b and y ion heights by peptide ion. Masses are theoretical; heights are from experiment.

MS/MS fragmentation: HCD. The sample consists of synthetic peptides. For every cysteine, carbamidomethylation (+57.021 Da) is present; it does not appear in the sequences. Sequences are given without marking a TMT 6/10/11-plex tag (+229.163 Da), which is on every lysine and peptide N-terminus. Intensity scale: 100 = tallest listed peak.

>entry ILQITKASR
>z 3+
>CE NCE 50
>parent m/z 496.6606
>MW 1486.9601
Peak m/z|INTENSITY|assignment
175.119|91|y1
262.151|6|y2
333.188|12|y3
343.254|100|b1
456.338|75|b2
573.364|9|y8 2+
584.397|56|b3
690.446|4|y4
697.481|10|b4
791.494|7|y5
798.529|7|b5
904.578|7|y6
1032.636|6|y7
1145.720|6|y8
//

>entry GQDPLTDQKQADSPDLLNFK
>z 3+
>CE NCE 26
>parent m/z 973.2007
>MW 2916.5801
Peak m/z|INTENSITY|assignment
530.277|100|b3
878.468|100|b12 2+
956.489|25|b7
981.557|50|y13 2+
1162.667|25|y8
1194.662|25|y17 2+
//

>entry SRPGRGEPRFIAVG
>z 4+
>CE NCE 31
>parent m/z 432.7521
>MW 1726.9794
Peak m/z|INTENSITY|assignment
175.108|5|y2
237.155|6|b2 2+
261.831|1|b5 3+
323.852|11|b7 3+
392.243|1|b5 2+
408.237|5|b9 3+
457.260|5|b10 3+
485.275|6|b7 2+
494.955|22|b11 3+
518.634|100|b12 3+
551.656|8|b13 3+
628.349|7|y12 2+
759.451|4|y7
777.447|1|b12 2+
//

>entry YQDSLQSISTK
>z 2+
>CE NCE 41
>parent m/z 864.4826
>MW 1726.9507
Peak m/z|INTENSITY|assignment
376.276|34|y1
393.234|48|b1
477.323|24|y2
521.292|24|b2
564.355|47|y3
636.319|100|b3
677.440|11|y4
723.351|51|b4
764.472|15|y5
836.435|24|b5
892.530|6|y6
964.494|25|b6
1051.526|12|b7
1092.646|6|y8
1207.673|3|y9
//

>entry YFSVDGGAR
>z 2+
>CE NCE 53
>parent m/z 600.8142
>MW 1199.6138
Peak m/z|INTENSITY|assignment
175.119|84|y1
238.117|4|y5 2+
246.156|5|y2
303.178|3|y3
360.199|100|y4
393.234|39|b1
475.226|13|y5
540.302|18|b2
627.334|13|b3
661.326|2|y7
726.402|1|b4
841.429|1|b5
//